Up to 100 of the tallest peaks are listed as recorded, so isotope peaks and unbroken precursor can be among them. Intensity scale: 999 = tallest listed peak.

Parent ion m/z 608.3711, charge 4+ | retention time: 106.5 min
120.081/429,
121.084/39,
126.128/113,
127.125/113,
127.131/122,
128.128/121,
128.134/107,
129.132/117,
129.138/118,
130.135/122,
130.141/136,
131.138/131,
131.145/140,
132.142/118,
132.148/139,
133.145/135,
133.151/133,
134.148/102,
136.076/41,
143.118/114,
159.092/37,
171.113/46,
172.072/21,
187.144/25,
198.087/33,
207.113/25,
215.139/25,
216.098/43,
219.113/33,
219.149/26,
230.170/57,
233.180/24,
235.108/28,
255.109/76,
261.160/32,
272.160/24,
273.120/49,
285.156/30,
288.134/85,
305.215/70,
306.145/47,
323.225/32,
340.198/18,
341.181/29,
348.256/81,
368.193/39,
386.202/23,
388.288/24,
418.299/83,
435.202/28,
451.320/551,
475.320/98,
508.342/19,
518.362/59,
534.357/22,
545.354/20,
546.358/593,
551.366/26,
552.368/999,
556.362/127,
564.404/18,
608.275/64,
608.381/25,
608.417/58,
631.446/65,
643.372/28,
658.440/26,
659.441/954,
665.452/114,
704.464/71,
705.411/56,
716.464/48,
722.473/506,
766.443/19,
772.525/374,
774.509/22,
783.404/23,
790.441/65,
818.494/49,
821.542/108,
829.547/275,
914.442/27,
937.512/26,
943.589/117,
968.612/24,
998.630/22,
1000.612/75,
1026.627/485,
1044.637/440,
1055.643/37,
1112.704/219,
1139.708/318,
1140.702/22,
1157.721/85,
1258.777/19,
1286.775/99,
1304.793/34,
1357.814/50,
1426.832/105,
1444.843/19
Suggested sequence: (+304.21)-LGAILGNTIFASFVGITK(+304.21)
P(correct): 99%
Elemental formula: C102[13C]14H190N22[15N]4O29; Theoretical neutral mass: 2429.4543 Da; Precursor mass error: +0.4 ppm; Intensity explained: 86%; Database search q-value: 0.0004
Matched peaks:
120.081	imm. F
121.084	imm. F+i
126.128	tag reporter
127.125	tag reporter
127.131	tag reporter
128.128	tag reporter
128.134	tag reporter
129.132	tag reporter
129.138	tag reporter
130.135	tag reporter
130.141	tag reporter
131.138	tag reporter
131.145	tag reporter
132.142	tag reporter
132.148	tag reporter
133.145	tag reporter
133.151	tag reporter
134.148	tag reporter
143.118	internal LG-28
171.113	internal LG
172.072	internal GN
187.144	internal TI-28
198.087	internal NT-18
207.113	internal SF-28
215.139	internal TI
216.098	internal NT
219.113	internal FA
235.108	internal SF
255.109	internal GNT-18
261.160	internal IF
272.160	internal GIT
273.120	internal GNT
285.156	internal LGN
288.134	internal FAS-18
305.215	whole tag
306.145	internal FAS
386.202	internal LGNT
418.299	b1
451.320	y1
475.320	b2
518.362	a3
534.357	y2-18
546.358	b3
552.368	y2
631.446	a4
659.441	b4
665.452	y3
704.464	y4-18
722.473	y4
772.525	b5
821.542	y5
829.547	b6
943.589	b7
968.612	y6
1026.627	b8-18
1044.637	b8
1055.643	y7
1139.708	b9-18
1140.702	b9-18+i
1157.721	b9
1286.775	b10-18
1304.793	b10
1357.814	b11-18
1444.843	b12-18

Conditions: The sample was sourced from Rattus norvegicus. The sample: material: hippocampus; time: young adult (8 weeks old at start); tmt mix: ethanol gavage and water gavage rats; fraction: 20. For digestion, trypsin was used. Data acquired on Q Exactive HF.